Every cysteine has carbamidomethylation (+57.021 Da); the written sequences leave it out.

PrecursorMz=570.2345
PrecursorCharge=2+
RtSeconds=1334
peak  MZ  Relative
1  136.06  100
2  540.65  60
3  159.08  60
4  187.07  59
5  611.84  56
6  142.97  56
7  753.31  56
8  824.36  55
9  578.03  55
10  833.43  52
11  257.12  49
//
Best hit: ADEQEIM[Oxidation]CK
Certainty: 0.90
Lower-ranked matches: nothing close
Elemental formula: C44H74N12O19S2; Share of listed intensity explained: 27%; Backbone bonds with an ion: 2 of 8; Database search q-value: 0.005; From protein: Zinc finger C4H2 domain-containing protein (ZC4H2, Q9NQZ6); Observed mass: 1138.454 Da
Assigned peaks:
m/z 824.36: y6
m/z 187.07: b2
m/z 159.08: a2

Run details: Source organism: Homo sapiens. Experimental condition: extract: immunoprecipitate, in-gel tryptic digest. Proteins were digested with trypsin. Fragment spectra were generated by HCD and measured on Orbitrap Exploris 480.